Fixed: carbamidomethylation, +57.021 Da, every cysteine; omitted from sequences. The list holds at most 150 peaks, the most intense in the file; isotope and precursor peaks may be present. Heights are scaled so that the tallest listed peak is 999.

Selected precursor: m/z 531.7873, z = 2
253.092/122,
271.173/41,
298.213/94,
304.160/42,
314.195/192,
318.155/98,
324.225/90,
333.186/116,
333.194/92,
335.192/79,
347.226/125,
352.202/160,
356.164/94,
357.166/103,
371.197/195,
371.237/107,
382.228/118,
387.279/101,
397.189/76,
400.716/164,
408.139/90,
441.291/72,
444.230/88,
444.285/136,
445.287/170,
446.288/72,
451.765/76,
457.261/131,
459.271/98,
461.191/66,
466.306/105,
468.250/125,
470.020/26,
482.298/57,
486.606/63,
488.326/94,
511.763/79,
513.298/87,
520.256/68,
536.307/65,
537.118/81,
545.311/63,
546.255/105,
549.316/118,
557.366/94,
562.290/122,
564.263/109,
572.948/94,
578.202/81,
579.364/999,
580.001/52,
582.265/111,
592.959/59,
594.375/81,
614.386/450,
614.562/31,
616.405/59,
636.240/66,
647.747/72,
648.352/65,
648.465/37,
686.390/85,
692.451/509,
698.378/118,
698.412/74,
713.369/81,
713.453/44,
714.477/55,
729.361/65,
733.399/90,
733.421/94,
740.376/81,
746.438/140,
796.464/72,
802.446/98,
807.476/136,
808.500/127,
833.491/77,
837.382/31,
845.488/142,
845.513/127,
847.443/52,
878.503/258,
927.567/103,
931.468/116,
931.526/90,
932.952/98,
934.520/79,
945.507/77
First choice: MSMVGLPLSK [90%]
Mods: none
Formula: C46H83N11O13S2
Theoretical neutral mass: 1061.5613 Da
Intensity explained: 11%
Bond coverage: 6 of 9
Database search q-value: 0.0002
Species: Caulobacter vibrioides
Neutral mass: 1061.560 Da
Peak annotations: 347.226 y3, 444.285 y4, 557.366 y5, 614.386 y6, 713.453 y7, 931.526 y9, 457.261 y9-H2O^2

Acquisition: Source species: Caulobacter vibrioides NA1000. Sample details: strain: NA1000; material: whole cells. The proteins underwent trypsin digestion. Run on timsTOF Pro.